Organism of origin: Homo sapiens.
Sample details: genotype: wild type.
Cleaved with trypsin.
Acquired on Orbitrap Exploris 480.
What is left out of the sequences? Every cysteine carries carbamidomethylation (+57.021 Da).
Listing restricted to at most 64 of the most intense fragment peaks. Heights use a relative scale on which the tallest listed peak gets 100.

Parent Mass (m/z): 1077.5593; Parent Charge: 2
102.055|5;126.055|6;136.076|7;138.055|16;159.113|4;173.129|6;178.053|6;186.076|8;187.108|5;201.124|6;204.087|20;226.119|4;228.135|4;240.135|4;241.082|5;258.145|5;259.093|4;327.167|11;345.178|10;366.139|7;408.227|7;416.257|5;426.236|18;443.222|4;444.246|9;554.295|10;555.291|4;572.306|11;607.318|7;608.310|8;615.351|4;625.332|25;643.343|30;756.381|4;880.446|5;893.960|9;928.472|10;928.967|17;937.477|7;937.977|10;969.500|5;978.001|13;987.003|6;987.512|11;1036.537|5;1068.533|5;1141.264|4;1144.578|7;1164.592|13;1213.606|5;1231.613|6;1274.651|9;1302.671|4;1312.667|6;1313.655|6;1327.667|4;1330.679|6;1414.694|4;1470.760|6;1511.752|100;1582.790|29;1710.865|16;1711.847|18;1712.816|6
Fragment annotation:
880.45 y(9)
1036.54 y(10)
554.30 y(11)++
1327.67 y(13)
1414.69 y(14)
1511.75 y(15)
756.38 y(15)++
1582.79 y(16)
1710.87 y(17)
201.12 b(2)
258.15 b(3)
345.18 b(4)
444.25 b(5)
572.31 b(6)
643.34 b(7)
1274.65 b(13)
1470.76 b(15)
893.96 b(19)++
937.48 b(20)++
987.00 b(21)++
240.14 b(3)-H2O
327.17 b(4)-H2O
426.24 b(5)-H2O
625.33 b(7)-H2O
928.47 b(20)-H2O++
928.97 b(20)-NH3++
978.00 b(21)-H2O++
173.13 a(2)
615.35 a(7)
1068.53 parent-H2O++
159.11 int. SV-CO
187.11 int. SV
228.14 int. VQ
136.08 immonium Y
937.98 b(20)++ isotope
987.51 b(21)++ isotope
Peptide call: SLGSVQAPSYGARPVSSAASVY
Conf.: 0.90
Chemical formula: C94H148N26O32 | Error: +13.3 ppm | Explained intensity: 69% | Protein: Keratin, type I cytoskeletal 18 (KRT18, P05783) | Observed mass: 2153.104 Da